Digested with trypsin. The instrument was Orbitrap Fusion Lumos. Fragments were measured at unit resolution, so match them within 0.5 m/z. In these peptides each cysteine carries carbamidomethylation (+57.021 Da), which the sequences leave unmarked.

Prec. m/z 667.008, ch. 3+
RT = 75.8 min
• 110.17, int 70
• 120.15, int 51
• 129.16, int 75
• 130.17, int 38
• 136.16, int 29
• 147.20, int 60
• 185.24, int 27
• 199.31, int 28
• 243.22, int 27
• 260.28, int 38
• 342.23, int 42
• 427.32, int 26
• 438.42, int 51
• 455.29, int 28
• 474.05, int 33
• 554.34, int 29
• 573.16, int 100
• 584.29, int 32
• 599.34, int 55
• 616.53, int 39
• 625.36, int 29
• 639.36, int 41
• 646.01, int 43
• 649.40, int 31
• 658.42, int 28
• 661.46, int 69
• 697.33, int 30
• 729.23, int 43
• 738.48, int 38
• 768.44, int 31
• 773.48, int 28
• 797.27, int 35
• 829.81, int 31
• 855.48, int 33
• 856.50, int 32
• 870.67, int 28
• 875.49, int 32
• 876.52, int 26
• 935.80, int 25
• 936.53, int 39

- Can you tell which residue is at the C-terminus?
  The residue is lysine (K).

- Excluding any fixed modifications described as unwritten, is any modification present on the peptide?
  Yes. What should be reported: oxidation on M1 and dioxidation on W14.

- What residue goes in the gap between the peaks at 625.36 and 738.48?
  Measured gap 113.12 versus residue mass 113.08: a match to leucine or isoleucine (L/I).

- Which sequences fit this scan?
  M(ox)GHIELASPTAHIW(diox)FLK (85%)

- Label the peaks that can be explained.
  [(147.20, "y1+"), (260.28, "y2+"), (625.36, "y4+"), (738.48, "y5+"), (875.49, "y6+"), (438.42, "y6++"), (474.05, "y7++"), (573.16, "y9++"), (616.53, "y10++"), (829.81, "y14++"), (599.34, "y15+++"), (342.23, "b3+"), (455.29, "b4+"), (584.29, "b5+"), (697.33, "b6+"), (768.44, "b7+"), (855.48, "b8+"), (797.27, "b14++"), (870.67, "b15++"), (129.16, "y1-H2O+"), (243.22, "y2-NH3+"), (427.32, "a4+"), (661.46, "precursor-H2O+++"), (110.17, "immonium H"), (120.15, "immonium F")]

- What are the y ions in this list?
  y1, y2, y4, y5, y6, y7, y9, y10, y14 and y15.

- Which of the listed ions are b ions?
  b3, b4, b5, b6, b7, b8, b14 and b15.